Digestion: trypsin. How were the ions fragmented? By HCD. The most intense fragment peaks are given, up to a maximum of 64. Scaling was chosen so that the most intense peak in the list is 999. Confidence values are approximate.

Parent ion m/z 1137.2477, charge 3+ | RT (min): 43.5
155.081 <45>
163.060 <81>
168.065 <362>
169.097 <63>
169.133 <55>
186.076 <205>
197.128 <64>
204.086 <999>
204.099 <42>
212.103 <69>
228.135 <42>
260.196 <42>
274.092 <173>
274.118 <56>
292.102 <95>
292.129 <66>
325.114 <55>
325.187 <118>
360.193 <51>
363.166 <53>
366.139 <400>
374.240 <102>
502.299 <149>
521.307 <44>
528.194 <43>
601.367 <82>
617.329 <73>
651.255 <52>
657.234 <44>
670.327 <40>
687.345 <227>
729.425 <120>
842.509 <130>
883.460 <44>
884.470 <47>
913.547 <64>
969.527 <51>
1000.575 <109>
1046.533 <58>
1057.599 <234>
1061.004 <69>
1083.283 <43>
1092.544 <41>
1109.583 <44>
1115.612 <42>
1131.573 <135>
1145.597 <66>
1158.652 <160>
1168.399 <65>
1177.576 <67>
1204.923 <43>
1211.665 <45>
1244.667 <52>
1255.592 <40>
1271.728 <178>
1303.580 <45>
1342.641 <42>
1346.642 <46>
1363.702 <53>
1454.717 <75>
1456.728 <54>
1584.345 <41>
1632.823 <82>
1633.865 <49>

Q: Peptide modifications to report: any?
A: Yes. The peptide carries the following: carbamidomethylation on C14.

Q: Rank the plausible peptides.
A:
1. FSGAPNLPVYVVDC[Carbamidomethyl]SSSGTSILTGSAIQVQNIK (confidence 99%)

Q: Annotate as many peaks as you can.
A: y2+ 260.196, b3-H2O+ 274.118, b3+ 292.129, int. PNL 325.187, int. PVY 360.193, b4+ 363.166, y3+ 374.240, y4+ 502.299, int. PNLPV 521.307, y5+ 601.367, b7+ 687.345, y6+ 729.425, y7+ 842.509, b9+ 883.460, b9+ isotope 884.470, y8+ 913.547, y9+ 1000.575, b10+ 1046.533, y10+ 1057.599, prec-NH3+++ 1131.573, b11+ 1145.597, y11+ 1158.652, b12+ 1244.667, y12+ 1271.728

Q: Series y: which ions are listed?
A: y2, y3, y4, y5, y6, y7, y8, y9, y10, y11 and y12.